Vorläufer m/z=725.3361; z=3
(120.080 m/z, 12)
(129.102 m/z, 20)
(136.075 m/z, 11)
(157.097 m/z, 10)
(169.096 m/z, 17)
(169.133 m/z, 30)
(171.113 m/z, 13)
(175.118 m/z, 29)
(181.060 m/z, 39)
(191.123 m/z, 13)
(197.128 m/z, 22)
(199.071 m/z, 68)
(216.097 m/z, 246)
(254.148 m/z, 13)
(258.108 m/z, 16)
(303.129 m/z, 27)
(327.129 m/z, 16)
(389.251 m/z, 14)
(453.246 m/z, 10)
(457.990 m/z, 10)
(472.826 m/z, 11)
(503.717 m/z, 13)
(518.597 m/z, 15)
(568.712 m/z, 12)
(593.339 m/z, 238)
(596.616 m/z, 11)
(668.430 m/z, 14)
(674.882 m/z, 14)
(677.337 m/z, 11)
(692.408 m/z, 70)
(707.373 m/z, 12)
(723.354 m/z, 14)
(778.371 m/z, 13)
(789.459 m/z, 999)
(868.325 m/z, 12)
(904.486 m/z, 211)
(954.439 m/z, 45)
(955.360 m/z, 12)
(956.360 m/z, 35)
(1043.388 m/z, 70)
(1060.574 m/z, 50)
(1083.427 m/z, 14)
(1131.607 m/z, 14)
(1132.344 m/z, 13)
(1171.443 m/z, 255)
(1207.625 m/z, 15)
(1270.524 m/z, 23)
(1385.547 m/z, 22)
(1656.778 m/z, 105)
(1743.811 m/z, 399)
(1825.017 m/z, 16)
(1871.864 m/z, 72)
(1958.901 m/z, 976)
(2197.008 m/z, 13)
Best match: SQSQSTSDAEAGVDPVGFLTR and a sodium ion in place of a proton (+21.982 Da), position not fixed by the fragments (90%)
Precursor neutral mass: 2172.986 Da
Peak identities:
* 120.080 = imm F
* 129.102 = internal GV-CO
* 157.097 = internal GV
* 169.133 = internal PV-CO
* 175.118 = y(1)
* 197.128 = internal PV
* 199.071 = b(2)-NH3
* 216.097 = b(2)
* 254.148 = internal PVG
* 303.129 = b(3)
* 389.251 = y(3)
* 593.339 = y(5)
* 677.337 = y(13)++
* 692.408 = y(6)
* 778.371 = y(15)++
* 789.459 = y(7)
* 904.486 = y(8)
* 1043.388 = b(10)
* 1060.574 = y(10)
* 1131.607 = y(11)
* 1171.443 = b(12)
* 1385.547 = b(14)
* 1656.778 = y(16)
* 1743.811 = y(17)
* 1871.864 = y(18)
* 1958.901 = y(19)

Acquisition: Sample source (organism): Arabidopsis thaliana. Soluble leaf proteins immunoprecipitated with anti-YFP µMACS beads; TCA precipitation, microwave trypsin digestion, optional Phoenix cleanup; nanoAcquity C18 90-min gradient, Q Exactive DDA top12 HCD; MaxQuant. The sample: strain: Col-0; extract: anti-YFP co-immunoprecipitate. Proteins were digested with trypsin. What were the spectra measured on? Q Exactive. Fragments with a clear isotope pattern were recalculated as singly charged ions.